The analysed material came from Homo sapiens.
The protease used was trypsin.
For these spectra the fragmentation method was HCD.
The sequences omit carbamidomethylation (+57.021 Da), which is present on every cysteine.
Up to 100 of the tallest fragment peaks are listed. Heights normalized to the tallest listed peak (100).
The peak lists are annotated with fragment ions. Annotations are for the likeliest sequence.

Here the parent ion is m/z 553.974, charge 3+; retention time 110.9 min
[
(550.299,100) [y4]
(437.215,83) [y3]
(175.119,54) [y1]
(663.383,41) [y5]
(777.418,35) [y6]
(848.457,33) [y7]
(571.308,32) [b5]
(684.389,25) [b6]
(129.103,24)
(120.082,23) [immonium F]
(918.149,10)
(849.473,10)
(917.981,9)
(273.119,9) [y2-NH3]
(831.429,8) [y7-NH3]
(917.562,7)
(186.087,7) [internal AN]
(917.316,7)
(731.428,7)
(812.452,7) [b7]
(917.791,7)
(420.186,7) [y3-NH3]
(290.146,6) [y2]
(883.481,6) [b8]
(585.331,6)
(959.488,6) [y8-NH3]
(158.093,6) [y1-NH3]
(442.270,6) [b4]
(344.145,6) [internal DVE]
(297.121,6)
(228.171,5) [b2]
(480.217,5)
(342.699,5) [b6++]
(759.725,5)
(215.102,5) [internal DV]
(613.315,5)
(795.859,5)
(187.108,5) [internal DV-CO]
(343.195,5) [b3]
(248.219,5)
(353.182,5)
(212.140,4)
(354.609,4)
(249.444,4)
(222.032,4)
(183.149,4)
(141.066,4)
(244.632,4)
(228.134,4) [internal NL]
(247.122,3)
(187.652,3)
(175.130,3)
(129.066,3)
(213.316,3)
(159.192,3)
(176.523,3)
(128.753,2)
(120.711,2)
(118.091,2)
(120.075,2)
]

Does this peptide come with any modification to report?
No.

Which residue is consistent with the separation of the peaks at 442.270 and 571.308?
Measured gap 129.038 versus residue mass 129.043: a match to glutamate (E).

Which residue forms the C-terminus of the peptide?
Residue: arginine (R).

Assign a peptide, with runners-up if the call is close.
1) VKDVEIQANLLFDR (confident, 99%)

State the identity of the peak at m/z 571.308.
It is b5 at m/z 571.308: the first 5 residues (VKDVE), charge 1+.

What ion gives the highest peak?
mz=550.299; ion=y4; description=the last 4 residues (LFDR), charge 1+

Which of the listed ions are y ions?
y1, y2, y3, y4, y5, y6 and y7.

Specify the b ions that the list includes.
b2, b3, b4, b5, b6, b7 and b8.